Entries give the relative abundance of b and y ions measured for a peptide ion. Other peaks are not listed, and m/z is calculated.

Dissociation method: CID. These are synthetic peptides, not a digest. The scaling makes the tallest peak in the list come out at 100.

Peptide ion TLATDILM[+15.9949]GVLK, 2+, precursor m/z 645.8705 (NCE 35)
215.139 25 b2
260.197 52 y2
286.176 13 b3
359.265 8 y3
387.224 8 b4
395.249 1 y7^2
416.287 41 y4
502.251 12 b5
503.286 5 y9^2
538.805 41 y10^2
563.322 39 y5
595.347 4 y11^2
615.335 27 b6
676.406 49 y6
728.419 14 b7
789.490 23 y7
875.454 20 b8
904.517 40 y8
932.476 4 b9
1005.565 52 y9
1031.544 67 b10
1076.602 100 y10
1144.628 31 b11
1189.686 1 y11

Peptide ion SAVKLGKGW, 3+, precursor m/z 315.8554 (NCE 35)
159.076 12 b2
193.624 1 b4^2
205.097 1 y1
224.121 1 y4^2
250.166 1 b5^2
258.145 1 b3
262.119 1 y2
278.676 1 b6^2
280.663 2 y5^2
344.711 2 y6^2
371.235 1 b8^2
386.240 1 b4
390.214 1 y3
394.245 100 y7^2
429.763 13 y8^2
447.235 3 y4
499.324 1 b5
556.345 1 b6
560.319 4 y5
688.414 1 y6

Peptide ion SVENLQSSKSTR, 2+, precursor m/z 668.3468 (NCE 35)
187.108 1 b2
276.167 6 y2
316.150 3 b3
333.182 1 y6^2
363.199 29 y3
397.212 2 y7^2
430.193 9 b4
453.754 7 y8^2
487.251 1 b9^2
491.294 16 y4
510.775 59 y9^2
543.277 24 b5
575.297 100 y10^2
578.326 25 y5
581.291 1 b11^2
624.831 10 y11^2
665.358 2 y6
671.336 1 b6
758.368 3 b7
793.416 82 y7
845.400 2 b8
906.500 25 y8
973.495 3 b9
1020.543 22 y9
1060.527 3 b10
1149.586 19 y10
1161.575 3 b11
1248.654 1 y11

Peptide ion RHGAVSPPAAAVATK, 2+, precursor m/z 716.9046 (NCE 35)
248.160 13 y2
294.167 2 b2
316.192 1 y7^2
319.198 18 y3
351.189 1 b3
353.193 2 b7^2
401.720 3 b8^2
413.245 1 y9^2
418.266 12 y4
422.226 4 b4
437.238 13 b9^2
472.757 55 b10^2
489.303 10 y5
506.295 1 y11^2
508.275 100 b11^2
521.294 16 b5
541.814 1 y12^2
557.809 67 b12^2
560.340 8 y6
570.325 2 y13^2
593.328 55 b13^2
608.326 22 b6
631.377 6 y7
638.854 14 y14^2
643.852 28 b14^2
705.379 5 b7
728.430 1 y8
802.432 2 b8
825.483 20 y9
873.469 12 b9
912.515 9 y10
944.506 16 b10
1011.583 2 y11
1015.543 38 b11
1082.620 2 y12
1114.612 50 b12
1139.642 7 y13
1185.649 45 b13
1276.701 12 y14
1286.696 10 b14

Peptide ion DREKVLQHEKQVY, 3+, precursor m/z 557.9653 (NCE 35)
182.081 13 y1
201.093 1 b3^2
265.140 1 b4^2
269.155 1 y4^2
272.135 1 b2
281.150 9 y2
314.674 2 b5^2
333.676 1 y5^2
371.216 5 b6^2
401.178 2 b3
402.206 12 y6^2
409.208 3 y3
435.246 3 b7^2
503.775 29 b8^2
522.777 7 y8^2
529.273 15 b4
537.303 28 y4
568.296 17 b9^2
572.311 2 y9^2
628.341 6 b5
632.344 38 b10^2
636.359 4 y10^2
666.346 10 y5
696.373 44 b11^2
700.880 4 y11^2
741.425 7 b6
745.907 100 b12^2
778.931 2 y12^2
803.405 12 y6
869.484 7 b7
931.463 1 y7
1006.543 2 b8
1044.547 1 y8
1135.585 1 b9
1143.616 1 y9
1263.680 1 b10

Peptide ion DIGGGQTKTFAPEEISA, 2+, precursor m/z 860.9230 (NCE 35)
286.140 1 b3
290.171 1 y3
343.161 1 b4
379.196 1 b8^2
400.183 1 b5
419.214 1 y4
503.254 1 b10^2
528.241 3 b6
548.256 1 y5
587.299 1 b12^2
597.306 1 y11^2
629.289 4 b7
645.309 69 y6
651.820 1 b13^2
661.335 1 y12^2
716.341 58 b14^2
716.346 58 y7
718.357 3 y14^2
746.868 5 y15^2
757.384 8 b8
772.883 67 b15^2
803.410 3 y16^2
816.399 33 b16^2
863.415 1 y8
964.462 4 y9
1005.500 22 b10
1076.537 100 b11
1092.557 3 y10
1173.590 1 b12
1193.605 2 y11
1302.632 4 b13
1321.663 1 y12
1378.685 1 y13
1431.675 6 b14
1435.706 1 y14
1492.728 1 y15
1544.759 1 b15

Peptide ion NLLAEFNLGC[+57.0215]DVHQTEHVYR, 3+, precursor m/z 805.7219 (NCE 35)
228.134 1 b2
338.182 1 y2
341.218 8 b3
352.180 1 y5^2
412.255 3 b4
437.251 1 y3
535.262 2 y8^2
541.298 3 b5
574.310 2 y4
584.797 2 y9^2
642.310 3 y10^2
688.366 4 b6
703.352 3 y5
722.325 5 y11^2
742.354 3 b13^2
750.836 19 y12^2
864.400 16 y14^2
915.493 3 b8
921.428 2 b16^2
932.458 1 y7
937.934 18 y15^2
972.515 2 b9
989.957 2 b17^2
1002.455 39 y16^2
1037.974 100 y17^2
1039.492 7 b18^2
1069.517 2 y8
1094.516 64 y18^2
1121.023 1 b19^2
1132.546 1 b10
1151.058 1 y19^2
1168.586 2 y9
1247.573 1 b11
1283.613 1 y10
1346.641 1 b12

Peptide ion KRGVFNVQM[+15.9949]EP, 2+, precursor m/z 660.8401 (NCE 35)
245.113 1 y2
285.203 2 b2
342.225 12 b3
392.149 4 y3
401.240 1 b7^2
441.293 4 b4
465.269 4 b8^2
520.207 3 y4
538.787 8 b9^2
588.362 9 b5
596.793 4 y10^2
603.308 100 b10^2
619.276 8 y5
702.405 7 b6
733.319 1 y6
801.473 14 b7
880.387 2 y7
929.532 14 b8
979.455 33 y8
1036.477 1 y9
1076.567 6 b9
1192.578 2 y10
1205.609 3 b10